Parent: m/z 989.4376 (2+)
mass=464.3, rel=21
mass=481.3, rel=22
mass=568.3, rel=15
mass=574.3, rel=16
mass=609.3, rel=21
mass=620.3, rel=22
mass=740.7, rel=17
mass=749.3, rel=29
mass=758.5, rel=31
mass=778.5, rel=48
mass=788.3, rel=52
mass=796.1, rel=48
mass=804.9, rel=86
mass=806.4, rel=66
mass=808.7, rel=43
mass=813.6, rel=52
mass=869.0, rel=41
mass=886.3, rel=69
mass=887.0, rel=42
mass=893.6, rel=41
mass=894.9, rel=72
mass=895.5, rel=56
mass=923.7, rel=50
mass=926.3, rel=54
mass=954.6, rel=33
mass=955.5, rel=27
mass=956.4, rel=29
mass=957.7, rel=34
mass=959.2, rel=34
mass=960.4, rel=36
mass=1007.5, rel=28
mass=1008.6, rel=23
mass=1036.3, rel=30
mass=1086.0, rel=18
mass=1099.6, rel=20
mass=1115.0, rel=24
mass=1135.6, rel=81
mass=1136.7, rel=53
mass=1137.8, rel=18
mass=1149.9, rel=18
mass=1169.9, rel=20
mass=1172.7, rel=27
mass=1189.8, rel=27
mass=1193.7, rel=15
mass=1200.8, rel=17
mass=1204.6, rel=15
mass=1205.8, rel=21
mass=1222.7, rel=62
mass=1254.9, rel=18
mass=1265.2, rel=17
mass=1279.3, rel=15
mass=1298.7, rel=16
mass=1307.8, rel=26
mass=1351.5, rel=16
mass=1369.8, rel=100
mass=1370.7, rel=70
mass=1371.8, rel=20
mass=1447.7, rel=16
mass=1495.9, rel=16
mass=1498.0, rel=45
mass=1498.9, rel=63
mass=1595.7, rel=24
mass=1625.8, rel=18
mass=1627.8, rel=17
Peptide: GPQTVHDASNQSFQQYGN
Estimated probability: 99%
Elemental formula: C83H120N26O31
Monoisotopic mass: 1976.8613 Da
Intensity explained: 36%
Backbone bonds with an ion: 11 of 17
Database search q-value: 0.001
Fragment matches: 464.3 y4-NH3 | 481.3 y4 | 609.3 y5 | 620.3 b6 | 778.5 a8 | 813.6 b15++ | 893.6 b9 | 923.7 b17++ | 954.6 y8-NH3 | 1007.5 b10 | 1008.6 b10 13C | 1135.6 b11 | 1136.7 b11 13C | 1172.7 y10 | 1204.6 b12-H2O | 1222.7 b12 | 1369.8 b13 | 1370.7 b13 13C | 1495.9 y13 | 1625.8 b15

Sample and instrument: This one is from Arabidopsis thaliana. Cleavage enzyme: trypsin. Which instrument? LTQ Orbitrap Velos. Fragment m/z values are accurate only to about 0.5.